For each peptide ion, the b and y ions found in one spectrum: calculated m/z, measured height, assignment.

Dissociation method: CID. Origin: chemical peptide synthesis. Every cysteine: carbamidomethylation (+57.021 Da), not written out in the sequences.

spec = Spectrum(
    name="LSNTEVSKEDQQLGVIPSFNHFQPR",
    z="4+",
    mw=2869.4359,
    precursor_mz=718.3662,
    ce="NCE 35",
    data=[
    (416.21, 100, "b4"),
    (545.26, 500, "b5"),
    (547.30, 200, "y4"),
    (565.28, 1700, "y9++"),
    (589.98, 200, "y15+++"),
    (616.29, 400, "b11++"),
    (621.82, 800, "y10++"),
    (628.32, 200, "y16+++"),
    (644.33, 500, "b6"),
    (671.36, 1899, "y11++"),
    (680.32, 1700, "b12++"),
    (684.36, 200, "y5"),
    (699.87, 9999, "y12++"),
    (731.36, 100, "b7"),
    (736.86, 1100, "b13++"),
    (743.05, 1300, "y19+++"),
    (756.41, 3100, "y13++"),
    (765.38, 200, "b14++"),
    (776.07, 2400, "y20+++"),
    (814.91, 300, "b15++"),
    (819.08, 1100, "y21+++"),
    (820.44, 800, "y14++"),
    (852.77, 900, "y22+++"),
    (859.45, 100, "b8"),
    (884.47, 200, "y15++"),
    (890.78, 700, "y23+++"),
    (899.45, 100, "b24+++"),
    (919.98, 600, "b17++"),
    (941.98, 100, "y16++"),
    (1103.52, 300, "b10"),
    (1129.55, 300, "y9")
]
)

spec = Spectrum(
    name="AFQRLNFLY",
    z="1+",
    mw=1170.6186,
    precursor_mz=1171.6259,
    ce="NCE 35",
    data=[
    (347.17, 300, "b3"),
    (442.23, 100, "y3"),
    (503.27, 2700, "b4"),
    (556.28, 400, "y4"),
    (616.36, 700, "b5"),
    (669.36, 100, "y5"),
    (730.40, 1999, "b6"),
    (825.46, 1500, "y6"),
    (877.47, 3798, "b7"),
    (953.52, 1000, "y7"),
    (990.55, 9999, "b8"),
    (1100.59, 300, "y8")
]
)

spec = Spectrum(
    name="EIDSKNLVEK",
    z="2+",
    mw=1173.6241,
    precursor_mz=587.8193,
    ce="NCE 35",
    data=[
    (243.13, 1500, "b2"),
    (276.16, 5497, "y2"),
    (287.15, 100, "b5++"),
    (301.68, 700, "y5++"),
    (344.17, 100, "b6++"),
    (358.16, 500, "b3"),
    (365.73, 300, "y6++"),
    (375.22, 6201, "y3"),
    (400.71, 300, "b7++"),
    (409.24, 7099, "y7++"),
    (445.19, 900, "b4"),
    (450.25, 200, "b8++"),
    (466.76, 7997, "y8++"),
    (488.31, 8598, "y4"),
    (514.77, 500, "b9++"),
    (523.30, 2099, "y9++"),
    (573.29, 200, "b5"),
    (687.33, 800, "b6"),
    (730.45, 3701, "y6"),
    (800.41, 1300, "b7"),
    (817.48, 4499, "y7"),
    (899.48, 2199, "b8"),
    (932.50, 9999, "y8"),
    (1028.53, 3200, "b9"),
    (1045.59, 100, "y9")
]
)

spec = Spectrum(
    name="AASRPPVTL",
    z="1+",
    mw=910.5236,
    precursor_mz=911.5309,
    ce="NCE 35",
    data=[
    (386.21, 6664, "b4"),
    (429.27, 494, "y4"),
    (483.27, 123, "b5"),
    (526.32, 9999, "y5"),
    (679.39, 741, "b7"),
    (682.42, 494, "y6"),
    (769.46, 370, "y7"),
    (780.44, 1975, "b8")
]
)

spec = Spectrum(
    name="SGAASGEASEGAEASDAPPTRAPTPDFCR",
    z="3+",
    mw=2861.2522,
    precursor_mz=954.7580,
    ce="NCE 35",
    data=[
    (287.14, 200, "b4"),
    (374.17, 400, "b5"),
    (398.18, 200, "y6++"),
    (431.19, 200, "b6"),
    (446.70, 100, "y7++"),
    (482.22, 1100, "y3"),
    (560.23, 900, "b7"),
    (597.24, 400, "y4"),
    (631.27, 700, "b8"),
    (659.32, 900, "y11++"),
    (694.30, 800, "y5"),
    (707.85, 9901, "y12++"),
    (718.30, 500, "b9"),
    (743.37, 6201, "y13++"),
    (795.35, 500, "y6"),
    (800.88, 1000, "y14++"),
    (844.40, 2700, "y15++"),
    (847.34, 1300, "b10"),
    (879.92, 4499, "y16++"),
    (892.40, 1700, "y7"),
    (904.36, 500, "b11"),
    (944.44, 2199, "y17++"),
    (963.44, 600, "y8"),
    (975.40, 500, "b12"),
    (979.95, 1800, "y18++"),
    (985.94, 1100, "b22++"),
    (1008.47, 7997, "y19++"),
    (1034.46, 100, "b23++"),
    (1072.99, 4299, "y20++"),
    (1084.99, 500, "b24++"),
    (1104.44, 700, "b13"),
    (1116.50, 9198, "y21++"),
    (1119.54, 500, "y9"),
    (1133.51, 600, "b25++"),
    (1152.02, 9999, "y22++"),
    (1175.48, 500, "b14"),
    (1191.03, 500, "b26++"),
    (1216.54, 3401, "y23++"),
    (1220.58, 100, "y10"),
    (1245.05, 9501, "y24++"),
    (1262.51, 300, "b15"),
    (1264.56, 400, "b27++"),
    (1288.57, 8598, "y25++"),
    (1324.09, 1400, "y26++"),
    (1344.58, 300, "b28++"),
    (1359.61, 500, "y27++"),
    (1377.54, 1300, "b16"),
    (1414.69, 200, "y12"),
    (1448.58, 1400, "b17"),
    (1485.73, 300, "y13"),
    (1545.63, 100, "b18"),
    (1743.73, 200, "b20")
]
)

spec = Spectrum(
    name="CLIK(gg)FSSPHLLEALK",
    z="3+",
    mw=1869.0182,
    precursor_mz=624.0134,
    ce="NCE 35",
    data=[
    (260.20, 200, "y2"),
    (274.12, 1300, "b2"),
    (331.23, 500, "y3"),
    (387.21, 1300, "b3"),
    (388.71, 300, "b5++"),
    (412.26, 1700, "y7++"),
    (460.28, 200, "y4"),
    (460.78, 2600, "y8++"),
    (475.74, 200, "b7++"),
    (504.30, 1800, "y9++"),
    (524.27, 200, "b8++"),
    (547.81, 2199, "y10++"),
    (573.36, 700, "y5"),
    (592.80, 300, "b9++"),
    (629.34, 100, "b4"),
    (649.34, 200, "b10++"),
    (686.44, 900, "y6"),
    (705.88, 200, "b11++"),
    (742.42, 5097, "y12++"),
    (770.40, 200, "b12++"),
    (776.41, 300, "b5"),
    (798.96, 9999, "y13++"),
    (805.92, 200, "b13++"),
    (823.50, 400, "y7"),
    (862.46, 400, "b14++"),
    (863.44, 600, "b6"),
    (920.56, 900, "y8"),
    (950.48, 200, "b7"),
    (1007.59, 300, "y9"),
    (1094.62, 300, "y10"),
    (1241.69, 400, "y11")
]
)

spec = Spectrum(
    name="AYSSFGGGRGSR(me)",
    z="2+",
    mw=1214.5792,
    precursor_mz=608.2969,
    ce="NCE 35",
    data=[
    (189.13, 2300, "y1"),
    (235.11, 4699, "b2"),
    (276.17, 1400, "y2"),
    (302.17, 2400, "y6++"),
    (322.14, 2800, "b3"),
    (330.68, 1000, "y7++"),
    (333.19, 3200, "y3"),
    (404.21, 2700, "y8++"),
    (409.17, 800, "b4"),
    (442.21, 1100, "b9++"),
    (447.73, 4899, "y9++"),
    (470.72, 900, "b10++"),
    (489.29, 900, "y4"),
    (491.25, 9999, "y10++"),
    (514.23, 400, "b11++"),
    (546.31, 1999, "y5"),
    (556.24, 2900, "b5"),
    (572.78, 4799, "y11++"),
    (603.33, 100, "y6"),
    (613.26, 500, "b6"),
    (660.35, 4299, "y7"),
    (670.28, 600, "b7"),
    (727.30, 100, "b8"),
    (807.42, 1000, "y8"),
    (883.41, 2700, "b9"),
    (894.45, 900, "y9"),
    (940.43, 700, "b10"),
    (981.49, 2400, "y10"),
    (1027.46, 7597, "b11")
]
)

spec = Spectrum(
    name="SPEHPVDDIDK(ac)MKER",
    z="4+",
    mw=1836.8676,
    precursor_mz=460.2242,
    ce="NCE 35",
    data=[
    (175.12, 400, "y1"),
    (185.09, 800, "b2"),
    (226.10, 400, "b4++"),
    (245.14, 200, "y5+++"),
    (274.63, 100, "b5++"),
    (304.16, 400, "y2"),
    (314.13, 200, "b3"),
    (321.18, 200, "y7+++"),
    (324.16, 600, "b6++"),
    (359.52, 100, "y8+++"),
    (367.20, 1500, "y5++"),
    (381.67, 800, "b7++"),
    (397.86, 100, "y9+++"),
    (424.72, 1400, "y6++"),
    (425.87, 900, "b11+++"),
    (430.88, 300, "y10+++"),
    (432.26, 600, "y3"),
    (451.19, 3601, "b4"),
    (481.26, 2500, "y7++"),
    (495.73, 500, "b9++"),
    (508.92, 1800, "y12+++"),
    (512.25, 300, "b13+++"),
    (538.77, 1999, "y8++"),
    (548.25, 200, "b5"),
    (551.93, 7001, "y13+++"),
    (553.24, 900, "b10++"),
    (555.26, 600, "b14+++"),
    (584.29, 9999, "y14+++"),
    (596.29, 8100, "y9++"),
    (638.30, 100, "b11++"),
    (645.82, 1000, "y10++"),
    (647.31, 500, "b6"),
    (694.35, 5297, "y11++"),
    (733.40, 200, "y5"),
    (762.88, 700, "y12++"),
    (848.43, 100, "y6"),
    (877.37, 200, "b8")
]
)

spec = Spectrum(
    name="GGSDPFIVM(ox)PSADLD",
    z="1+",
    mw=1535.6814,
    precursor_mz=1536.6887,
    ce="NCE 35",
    data=[
    (617.28, 2900, "y6"),
    (674.31, 700, "b7"),
    (764.31, 4299, "y7"),
    (773.38, 1500, "b8"),
    (863.38, 1999, "y8"),
    (920.42, 9999, "b9"),
    (976.47, 800, "y9"),
    (1017.47, 300, "b10"),
    (1104.50, 600, "b11"),
    (1175.54, 1700, "b12"),
    (1220.59, 9301, "y11"),
    (1290.57, 3200, "b13"),
    (1335.61, 700, "y12"),
    (1403.65, 5898, "b14"),
    (1422.65, 500, "y13"),
    (1479.67, 100, "y14")
]
)

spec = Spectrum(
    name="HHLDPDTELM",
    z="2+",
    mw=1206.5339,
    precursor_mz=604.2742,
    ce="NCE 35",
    data=[
    (263.14, 1700, "y2"),
    (275.13, 200, "b2"),
    (388.21, 200, "b3"),
    (392.18, 200, "y3"),
    (408.69, 400, "b7++"),
    (473.21, 3999, "b8++"),
    (493.23, 300, "y4"),
    (503.24, 1600, "b4"),
    (529.75, 9999, "b9++"),
    (535.74, 300, "y9++"),
    (705.31, 1100, "y6"),
    (715.32, 400, "b6"),
    (816.36, 300, "b7"),
    (820.34, 200, "y7"),
    (945.41, 3999, "b8"),
    (1058.49, 1700, "b9")
]
)